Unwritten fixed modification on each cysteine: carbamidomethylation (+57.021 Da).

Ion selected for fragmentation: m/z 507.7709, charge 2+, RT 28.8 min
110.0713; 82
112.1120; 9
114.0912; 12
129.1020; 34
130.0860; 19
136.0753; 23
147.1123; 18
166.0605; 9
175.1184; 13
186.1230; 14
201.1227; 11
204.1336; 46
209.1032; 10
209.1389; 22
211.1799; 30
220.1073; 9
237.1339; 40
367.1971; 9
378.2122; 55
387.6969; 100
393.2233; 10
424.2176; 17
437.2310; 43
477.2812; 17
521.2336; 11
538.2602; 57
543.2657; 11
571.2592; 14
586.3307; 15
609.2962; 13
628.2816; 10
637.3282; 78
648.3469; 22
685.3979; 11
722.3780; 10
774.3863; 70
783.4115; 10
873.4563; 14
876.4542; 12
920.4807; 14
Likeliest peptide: (ac)-VVHVNGYGK (confident, 99%)
PTMs: acetylation on the N-terminus; Elemental formula: C46H71N13O13; Error: -2.1 ppm; Matched intensity: 78%; Bonds covered: 8 of 8; Source protein: Dihydrolipoyl dehydrogenase, mitochondrial (DLD, P09622); Residues: 147-155; Observed mass: 1013.527 Da; Order taken from the database: none
Assigned peaks: y7++ 387.6969 | Imm-H 110.0713 | y6 637.3282 | y7 774.3863 | y5 538.2602 | b3 378.2122 | y2 204.1336 | y8++ 437.2310 | VH internal 237.1339 | y1-H2O 129.1020 | Imm-Y 136.0753 | b6 648.3469 | VH-CO internal 209.1389 | y1-NH3 130.0860 | y1 147.1123 | y4 424.2176 | b4 477.2812 | y8 873.4563 | y2-H2O 186.1230 | a1 114.0912 | y5-NH3 521.2336 | y3 367.1971

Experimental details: The sample was taken from Homo sapiens. Enzyme used for proteolysis: trypsin. Dissociation method: HCD.